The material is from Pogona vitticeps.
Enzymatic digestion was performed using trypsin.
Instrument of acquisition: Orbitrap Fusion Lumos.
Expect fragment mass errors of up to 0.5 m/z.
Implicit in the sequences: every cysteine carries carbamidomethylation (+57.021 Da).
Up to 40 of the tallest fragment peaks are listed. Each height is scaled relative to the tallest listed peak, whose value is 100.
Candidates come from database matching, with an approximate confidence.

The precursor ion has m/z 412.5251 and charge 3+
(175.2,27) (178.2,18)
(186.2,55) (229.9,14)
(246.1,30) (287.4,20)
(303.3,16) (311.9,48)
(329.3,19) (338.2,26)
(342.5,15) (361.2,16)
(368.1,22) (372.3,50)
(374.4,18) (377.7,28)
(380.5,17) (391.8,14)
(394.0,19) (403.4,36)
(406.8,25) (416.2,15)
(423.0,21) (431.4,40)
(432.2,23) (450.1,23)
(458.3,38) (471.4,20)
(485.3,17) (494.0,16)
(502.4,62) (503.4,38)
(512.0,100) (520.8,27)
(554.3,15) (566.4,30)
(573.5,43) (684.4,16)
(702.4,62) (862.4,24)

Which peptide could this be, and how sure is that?
NVCCEAAQKR
ID confidence: confident

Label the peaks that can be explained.
512.0 is y8^2+, 502.4 is y4, 702.4 is y6, 186.2 is a2, 573.5 is y5, 431.4 is y3, 458.3 is b8-H2O^2+, 403.4 is b7^2+, 175.2 is y1, 406.8 is precursor-H2O^3+, 862.4 is y7, 432.2 is y7^2+, 287.4 is y5^2+, 485.3 is y4-NH3, 684.4 is y6-H2O, 303.3 is y2